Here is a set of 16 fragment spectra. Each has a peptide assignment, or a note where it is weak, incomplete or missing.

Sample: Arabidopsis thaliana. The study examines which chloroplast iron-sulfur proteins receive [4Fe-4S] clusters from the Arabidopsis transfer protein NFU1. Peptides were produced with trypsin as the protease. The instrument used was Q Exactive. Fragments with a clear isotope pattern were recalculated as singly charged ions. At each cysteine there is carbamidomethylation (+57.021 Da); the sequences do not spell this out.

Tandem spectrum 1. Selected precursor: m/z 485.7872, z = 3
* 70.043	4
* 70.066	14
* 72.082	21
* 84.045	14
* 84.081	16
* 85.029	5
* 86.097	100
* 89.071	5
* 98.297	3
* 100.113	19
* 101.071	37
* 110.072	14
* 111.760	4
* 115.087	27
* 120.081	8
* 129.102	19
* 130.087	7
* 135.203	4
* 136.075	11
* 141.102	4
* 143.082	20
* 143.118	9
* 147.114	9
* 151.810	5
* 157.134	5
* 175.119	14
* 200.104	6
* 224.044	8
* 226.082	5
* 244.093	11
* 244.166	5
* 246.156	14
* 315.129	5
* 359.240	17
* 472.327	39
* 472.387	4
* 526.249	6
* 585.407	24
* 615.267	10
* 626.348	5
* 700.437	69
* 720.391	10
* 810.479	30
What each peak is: -
Proposed peptide: unidentified

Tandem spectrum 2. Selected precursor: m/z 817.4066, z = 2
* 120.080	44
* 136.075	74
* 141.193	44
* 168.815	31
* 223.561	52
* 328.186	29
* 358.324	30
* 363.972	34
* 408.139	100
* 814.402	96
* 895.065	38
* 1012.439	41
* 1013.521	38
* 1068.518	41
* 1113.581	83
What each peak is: 136.075 imm Y, 408.139 b_3, 814.402 y_7, 1113.581 y_10
Proposed peptide: YEDISVLGQRPVEE
Estimated confidence: 60%
Also possible: none in contention

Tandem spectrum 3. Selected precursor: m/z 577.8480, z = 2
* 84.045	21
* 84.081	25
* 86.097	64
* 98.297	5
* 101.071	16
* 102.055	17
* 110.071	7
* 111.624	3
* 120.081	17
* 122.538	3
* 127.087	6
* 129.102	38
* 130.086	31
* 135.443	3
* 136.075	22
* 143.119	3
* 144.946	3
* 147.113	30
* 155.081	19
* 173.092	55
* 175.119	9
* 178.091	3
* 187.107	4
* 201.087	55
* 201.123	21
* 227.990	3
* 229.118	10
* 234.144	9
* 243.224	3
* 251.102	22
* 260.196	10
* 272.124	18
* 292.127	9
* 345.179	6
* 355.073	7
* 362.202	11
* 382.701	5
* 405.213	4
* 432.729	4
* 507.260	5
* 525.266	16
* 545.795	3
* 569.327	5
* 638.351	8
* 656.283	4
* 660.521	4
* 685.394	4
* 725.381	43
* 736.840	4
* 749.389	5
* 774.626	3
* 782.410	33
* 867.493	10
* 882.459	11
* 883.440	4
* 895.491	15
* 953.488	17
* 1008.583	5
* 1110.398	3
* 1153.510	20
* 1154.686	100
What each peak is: -
Proposed peptide: unassigned

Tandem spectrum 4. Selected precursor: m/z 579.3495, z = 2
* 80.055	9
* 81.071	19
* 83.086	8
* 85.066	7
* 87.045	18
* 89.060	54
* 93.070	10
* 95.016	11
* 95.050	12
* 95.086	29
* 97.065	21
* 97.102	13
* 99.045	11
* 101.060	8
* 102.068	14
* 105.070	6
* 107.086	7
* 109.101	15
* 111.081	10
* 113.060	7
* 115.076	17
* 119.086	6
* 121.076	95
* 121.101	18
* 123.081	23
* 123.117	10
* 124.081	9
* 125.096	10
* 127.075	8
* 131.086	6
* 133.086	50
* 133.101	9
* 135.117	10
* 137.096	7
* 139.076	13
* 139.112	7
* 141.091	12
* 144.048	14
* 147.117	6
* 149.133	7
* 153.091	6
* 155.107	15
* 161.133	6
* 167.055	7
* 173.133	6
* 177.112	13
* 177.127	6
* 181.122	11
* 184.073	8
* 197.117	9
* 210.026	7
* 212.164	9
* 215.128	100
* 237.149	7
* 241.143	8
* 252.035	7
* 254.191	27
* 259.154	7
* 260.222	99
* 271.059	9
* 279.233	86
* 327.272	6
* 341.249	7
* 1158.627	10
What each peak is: -
Proposed peptide: no reliable match

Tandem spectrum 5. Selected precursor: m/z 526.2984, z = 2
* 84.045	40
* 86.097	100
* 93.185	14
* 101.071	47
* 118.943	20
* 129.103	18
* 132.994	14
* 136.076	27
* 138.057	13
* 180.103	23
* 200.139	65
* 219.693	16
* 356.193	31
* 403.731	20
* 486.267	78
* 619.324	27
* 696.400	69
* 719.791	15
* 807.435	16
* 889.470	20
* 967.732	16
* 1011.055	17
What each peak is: 84.045 imm Q-NH3, 86.097 imm L/I, 101.071 imm Q, 129.103 y_1-H2O, 200.139 a_2, 356.193 b_3, 486.267 y_4, 696.400 y_6, 807.435 y_7-NH3
Proposed peptide: NLQPLPNQK
Estimated confidence: 60%
Also possible: none in contention

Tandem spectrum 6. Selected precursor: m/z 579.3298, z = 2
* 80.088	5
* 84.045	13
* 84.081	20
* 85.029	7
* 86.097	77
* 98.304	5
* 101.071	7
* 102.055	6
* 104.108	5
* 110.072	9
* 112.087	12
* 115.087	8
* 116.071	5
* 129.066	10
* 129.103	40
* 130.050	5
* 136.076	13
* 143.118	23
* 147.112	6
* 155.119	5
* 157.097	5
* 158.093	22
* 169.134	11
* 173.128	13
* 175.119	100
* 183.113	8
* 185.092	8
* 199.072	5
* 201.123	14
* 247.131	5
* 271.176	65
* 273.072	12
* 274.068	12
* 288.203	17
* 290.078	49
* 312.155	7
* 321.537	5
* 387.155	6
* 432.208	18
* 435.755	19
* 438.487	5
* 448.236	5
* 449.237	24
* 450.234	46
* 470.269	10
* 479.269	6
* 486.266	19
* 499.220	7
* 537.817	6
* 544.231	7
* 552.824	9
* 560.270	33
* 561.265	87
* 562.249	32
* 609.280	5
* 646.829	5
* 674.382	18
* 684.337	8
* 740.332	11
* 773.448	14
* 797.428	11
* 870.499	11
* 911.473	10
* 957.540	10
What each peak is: 86.097 imm L/I, 112.087 imm R-NH3, 158.093 y_1-NH3, 173.128 a_2, 175.119 y_1, 183.113 b_2-H2O, 201.123 b_2, 271.176 y_2-NH3, 288.203 y_2, 435.755 y_8^2, 470.269 y_9-H2O^2, 479.269 y_9^2, 674.382 y_6, 773.448 y_7, 870.499 y_8, 957.540 y_9
Proposed peptide: SISPVADSLIR
Estimated confidence: 85%
Also possible: VTSPVGQTQLK, 10%
PTMs: none; Molecular formula: C50H88N14O17; Mass error: -0.1 ppm; Bonds covered: 6 of 10; Species: Arabidopsis thaliana

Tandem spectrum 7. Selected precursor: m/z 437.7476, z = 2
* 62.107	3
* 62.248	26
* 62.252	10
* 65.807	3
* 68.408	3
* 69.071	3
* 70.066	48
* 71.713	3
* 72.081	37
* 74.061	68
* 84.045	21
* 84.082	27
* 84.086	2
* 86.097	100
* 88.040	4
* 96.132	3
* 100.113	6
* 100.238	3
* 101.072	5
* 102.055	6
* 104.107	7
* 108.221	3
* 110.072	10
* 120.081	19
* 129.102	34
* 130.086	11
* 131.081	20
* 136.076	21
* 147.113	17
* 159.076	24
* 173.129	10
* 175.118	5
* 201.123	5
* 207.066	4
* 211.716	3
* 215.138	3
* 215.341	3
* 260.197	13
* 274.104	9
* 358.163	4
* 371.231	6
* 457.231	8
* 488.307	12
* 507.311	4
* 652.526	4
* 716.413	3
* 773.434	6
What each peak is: 72.081 imm V, 74.061 a_1, 84.045 imm E-H2O, 84.082 imm K-NH3, 86.097 imm L/I, 88.040 imm D, 102.055 imm E, 129.102 y_1-H2O, 130.086 y_1-NH3, 131.081 a_2, 147.113 y_1, 159.076 b_2, 260.197 y_2, 274.104 b_3, 371.231 y_3-H2O, 457.231 internal-DIVE, 488.307 y_4, 716.413 y_6, 773.434 y_7
Proposed peptide: TGDIVEIK
Estimated confidence: 85%
Also possible: none in contention
PTMs: none; Molecular formula: C38H67N9O14; Mass error: -0.1 ppm; Bonds covered: 6 of 7

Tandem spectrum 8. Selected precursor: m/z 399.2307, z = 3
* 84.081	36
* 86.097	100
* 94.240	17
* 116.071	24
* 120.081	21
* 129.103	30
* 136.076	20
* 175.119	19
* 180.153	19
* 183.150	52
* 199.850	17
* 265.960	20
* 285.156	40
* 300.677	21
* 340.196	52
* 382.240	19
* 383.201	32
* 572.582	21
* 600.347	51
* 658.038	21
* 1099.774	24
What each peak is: -
Proposed peptide: no peptide assigned

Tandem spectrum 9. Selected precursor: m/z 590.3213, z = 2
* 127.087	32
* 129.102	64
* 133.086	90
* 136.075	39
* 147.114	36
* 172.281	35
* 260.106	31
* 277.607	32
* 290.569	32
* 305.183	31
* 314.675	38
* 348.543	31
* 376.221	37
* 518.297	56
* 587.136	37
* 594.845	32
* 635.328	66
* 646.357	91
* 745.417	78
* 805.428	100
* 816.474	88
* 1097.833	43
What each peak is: 129.102 y_1-H2O, 147.114 y_1, 305.183 y_3, 314.675 y_6-H2O^2, 518.297 y_5, 646.357 y_6
Proposed peptide: KGGHPGQGRGTK
Estimated confidence: 45%
Also possible: none in contention

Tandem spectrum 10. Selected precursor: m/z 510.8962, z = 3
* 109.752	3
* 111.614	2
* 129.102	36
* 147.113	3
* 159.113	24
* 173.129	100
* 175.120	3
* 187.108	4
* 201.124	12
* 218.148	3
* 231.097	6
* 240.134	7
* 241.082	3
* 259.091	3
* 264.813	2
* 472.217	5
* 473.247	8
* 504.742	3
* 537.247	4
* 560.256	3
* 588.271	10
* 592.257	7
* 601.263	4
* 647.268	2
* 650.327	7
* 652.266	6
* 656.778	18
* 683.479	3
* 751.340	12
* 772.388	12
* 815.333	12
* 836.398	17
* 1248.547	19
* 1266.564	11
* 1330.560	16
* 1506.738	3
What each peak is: 129.102 y_1-H2O, 147.113 y_1, 201.124 a_2, 472.217 b_8^2, 588.271 y_4, 592.257 y_9-H2O^2, 601.263 y_9^2
Proposed peptide: DLTEEFAHYDYK
Estimated confidence: 90%
Also possible: none in contention
PTMs: none; Molecular formula: C70H95N15O24; Mass error: -0.4 ppm; Bonds covered: 3 of 11; Species: Arabidopsis thaliana

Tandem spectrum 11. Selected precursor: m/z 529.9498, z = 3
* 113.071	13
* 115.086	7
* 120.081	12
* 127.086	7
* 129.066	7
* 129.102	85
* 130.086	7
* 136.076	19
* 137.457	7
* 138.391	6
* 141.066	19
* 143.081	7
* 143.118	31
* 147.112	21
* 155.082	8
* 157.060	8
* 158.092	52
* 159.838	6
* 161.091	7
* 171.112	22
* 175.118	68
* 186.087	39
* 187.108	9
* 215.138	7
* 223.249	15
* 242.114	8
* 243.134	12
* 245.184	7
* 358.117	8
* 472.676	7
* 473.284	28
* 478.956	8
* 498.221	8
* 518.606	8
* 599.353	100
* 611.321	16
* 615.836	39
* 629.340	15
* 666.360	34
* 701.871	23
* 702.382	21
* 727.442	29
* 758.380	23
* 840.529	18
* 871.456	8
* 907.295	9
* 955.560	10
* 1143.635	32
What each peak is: 115.086 internal-AA-CO, 143.081 internal-AA, 158.092 a_2, 175.118 y_1, 186.087 b_2, 599.353 y_5, 615.836 y_11^2, 666.360 y_12^2, 701.871 y_13^2, 727.442 y_6, 840.529 y_7, 955.560 y_8, 1143.635 y_10
Proposed peptide: NAATSSTDLKPVVER
Estimated confidence: 99%
Also possible: none in contention
PTMs: none; Molecular formula: C66H114N20O25; Mass error: +0.7 ppm; Bonds covered: 9 of 14

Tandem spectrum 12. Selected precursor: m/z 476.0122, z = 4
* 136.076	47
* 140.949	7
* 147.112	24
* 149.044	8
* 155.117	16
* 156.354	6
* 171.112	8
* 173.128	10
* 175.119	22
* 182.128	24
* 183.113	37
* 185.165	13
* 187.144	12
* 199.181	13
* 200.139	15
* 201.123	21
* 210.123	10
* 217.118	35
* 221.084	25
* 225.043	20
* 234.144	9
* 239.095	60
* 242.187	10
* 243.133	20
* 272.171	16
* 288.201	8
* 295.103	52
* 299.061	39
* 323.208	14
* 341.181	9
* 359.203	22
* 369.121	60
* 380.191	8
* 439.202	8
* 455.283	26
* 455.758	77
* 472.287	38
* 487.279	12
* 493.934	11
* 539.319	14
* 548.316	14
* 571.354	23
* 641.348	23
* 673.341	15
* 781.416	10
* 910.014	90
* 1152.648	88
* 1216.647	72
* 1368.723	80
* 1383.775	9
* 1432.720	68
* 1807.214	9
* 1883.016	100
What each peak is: 175.119 y_1, 200.139 a_2, 210.123 b_2-H2O, 272.171 y_2, 323.208 b_3-H2O, 359.203 y_3, 455.283 y_8-CH4SO^2, 472.287 y_4, 487.279 y_8^2, 539.319 b_5-NH3, 571.354 y_5, 641.348 y_12-CH4SO^2, 673.341 y_12^2, 781.416 b_8-H2O, 1152.648 y_11-CH4SO, 1216.647 y_11, 1368.723 y_13-CH4SO, 1432.720 y_13
Proposed peptide: QVIKSEGGEM[Oxidation]RVVLSPR
Estimated confidence: 99%
Also possible: none in contention
PTMs: oxidation on M10; Molecular formula: C80H141N25O26S; Mass error: -0.2 ppm; Bonds covered: 9 of 16

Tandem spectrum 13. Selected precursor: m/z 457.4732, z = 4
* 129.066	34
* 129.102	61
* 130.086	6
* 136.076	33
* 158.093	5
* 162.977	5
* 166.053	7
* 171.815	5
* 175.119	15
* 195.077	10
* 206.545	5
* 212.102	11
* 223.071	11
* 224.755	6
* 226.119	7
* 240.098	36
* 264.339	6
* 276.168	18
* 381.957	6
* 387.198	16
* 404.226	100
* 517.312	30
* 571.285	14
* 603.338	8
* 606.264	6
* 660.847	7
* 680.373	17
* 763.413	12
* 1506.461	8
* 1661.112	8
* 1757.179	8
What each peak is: 136.076 imm Y, 158.093 y_1-NH3, 175.119 y_1, 240.098 b_2-H2O, 276.168 y_2, 387.198 y_3-NH3, 404.226 y_3, 517.312 y_4, 571.285 y_9^2, 680.373 y_5, 763.413 y_6-CH4SO
Proposed peptide: EQANDKGEKM[Oxidation]YIQTR
Estimated confidence: 90%
Also possible: none in contention
PTMs: oxidation on M10; Molecular formula: C75H123N23O28S; Mass error: +0.5 ppm; Bonds covered: 6 of 14

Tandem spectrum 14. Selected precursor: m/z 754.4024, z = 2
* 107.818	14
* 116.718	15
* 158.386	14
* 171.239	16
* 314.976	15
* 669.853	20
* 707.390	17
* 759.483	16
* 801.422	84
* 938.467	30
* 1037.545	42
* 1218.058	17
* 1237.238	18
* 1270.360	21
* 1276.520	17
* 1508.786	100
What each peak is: 707.390 b_8, 801.422 y_8, 938.467 y_9, 1037.545 y_10
Proposed peptide: AVAASAVHPASEGGKR
Estimated confidence: 60%
Also possible: none in contention

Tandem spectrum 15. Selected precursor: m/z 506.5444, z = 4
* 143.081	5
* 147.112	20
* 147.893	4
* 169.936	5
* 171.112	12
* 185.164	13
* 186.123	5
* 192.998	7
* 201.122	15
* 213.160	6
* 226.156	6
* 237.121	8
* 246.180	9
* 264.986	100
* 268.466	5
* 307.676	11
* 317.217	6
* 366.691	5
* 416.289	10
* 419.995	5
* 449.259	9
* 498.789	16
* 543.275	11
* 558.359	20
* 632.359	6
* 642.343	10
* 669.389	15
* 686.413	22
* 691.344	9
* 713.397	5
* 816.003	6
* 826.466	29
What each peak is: 143.081 internal-AA, 147.112 y_1, 171.112 internal-VA, 185.164 a_2, 213.160 b_2, 246.180 y_2, 317.217 y_3, 416.289 y_4, 498.789 b_10^2, 558.359 y_6, 669.389 y_7-NH3, 686.413 y_7, 826.466 b_8
Proposed peptide: IVAKDVEAVAAGGGVQAAVAVK
Estimated confidence: 90%
Also possible: none in contention
PTMs: none; Molecular formula: C89H155N25O28; Mass error: +0.6 ppm; Bonds covered: 9 of 21

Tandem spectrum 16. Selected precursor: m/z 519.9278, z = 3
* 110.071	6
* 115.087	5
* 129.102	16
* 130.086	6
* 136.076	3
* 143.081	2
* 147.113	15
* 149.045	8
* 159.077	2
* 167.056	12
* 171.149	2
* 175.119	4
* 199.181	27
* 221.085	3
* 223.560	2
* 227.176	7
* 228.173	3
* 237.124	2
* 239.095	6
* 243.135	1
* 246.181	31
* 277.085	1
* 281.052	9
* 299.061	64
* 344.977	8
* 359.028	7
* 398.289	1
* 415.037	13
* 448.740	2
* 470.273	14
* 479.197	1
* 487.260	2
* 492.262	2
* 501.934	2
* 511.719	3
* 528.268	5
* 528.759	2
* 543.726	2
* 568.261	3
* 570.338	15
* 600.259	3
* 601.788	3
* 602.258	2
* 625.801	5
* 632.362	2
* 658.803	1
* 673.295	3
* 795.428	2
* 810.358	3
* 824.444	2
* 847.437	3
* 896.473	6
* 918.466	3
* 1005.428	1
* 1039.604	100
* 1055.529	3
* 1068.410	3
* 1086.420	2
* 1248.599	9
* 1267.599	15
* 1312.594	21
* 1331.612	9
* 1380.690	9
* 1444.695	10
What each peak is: 110.071 imm H, 129.102 y_1-H2O, 130.086 y_1-NH3, 147.113 y_1, 199.181 a_2, 227.176 b_2, 228.173 y_2-H2O, 246.181 y_2, 528.268 y_9^2, 601.788 y_10^2, 847.437 y_7, 918.466 y_8, 1055.529 y_9, 1248.599 b_11-CH4SO, 1312.594 b_11, 1331.612 y_11, 1380.690 y_12-CH4SO, 1444.695 y_12
Proposed peptide: LLEM[Oxidation]HANSREDVK
Estimated confidence: 99%
Also possible: none in contention
PTMs: oxidation on M4; Molecular formula: C64H108N20O23S; Mass error: -0.1 ppm; Bonds covered: 8 of 12